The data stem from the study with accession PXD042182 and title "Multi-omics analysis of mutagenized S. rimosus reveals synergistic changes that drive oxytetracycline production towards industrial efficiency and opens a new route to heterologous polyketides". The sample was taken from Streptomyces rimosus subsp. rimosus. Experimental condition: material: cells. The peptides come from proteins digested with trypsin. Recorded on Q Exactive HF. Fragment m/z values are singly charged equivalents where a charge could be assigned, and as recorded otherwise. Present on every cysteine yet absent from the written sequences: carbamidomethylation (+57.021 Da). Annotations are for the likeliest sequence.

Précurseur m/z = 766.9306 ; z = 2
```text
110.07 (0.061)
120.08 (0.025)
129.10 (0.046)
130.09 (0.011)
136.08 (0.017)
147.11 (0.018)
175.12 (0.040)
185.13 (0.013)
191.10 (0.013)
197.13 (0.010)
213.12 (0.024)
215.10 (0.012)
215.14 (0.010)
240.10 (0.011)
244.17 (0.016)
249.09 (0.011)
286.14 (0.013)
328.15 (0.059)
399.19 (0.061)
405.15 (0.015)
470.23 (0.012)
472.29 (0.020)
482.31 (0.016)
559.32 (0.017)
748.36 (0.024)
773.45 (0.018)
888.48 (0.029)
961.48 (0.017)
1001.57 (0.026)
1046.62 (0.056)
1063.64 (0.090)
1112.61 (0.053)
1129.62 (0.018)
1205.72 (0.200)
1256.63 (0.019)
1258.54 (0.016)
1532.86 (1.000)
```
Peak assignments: y1 = 175.12 | a2 = 185.13 | b2 = 213.12 | int VDA = 286.14 | b3 = 328.15 | b4 = 399.19 | b5 = 470.23 | y4 = 482.31 | y10-17 = 1046.62 | y10 = 1063.64 | y12 = 1205.72 | precursor = 1532.86
Suggested sequence: (+42.01)-AVDAAPSVAARPIPR
Chance of being right: 90%
Mods: acetylation on the N-terminus | Molecular formula: C67H113N21O20 | Error: -0.3 ppm | Bond coverage: 6 of 14 | Protein match: Pentalenene oxygenase (ptlI1, A0ABY3YRS5) | Taxon: Streptomyces rimosus | Order taken from the database: A1-V2, P6-R11, P12-P14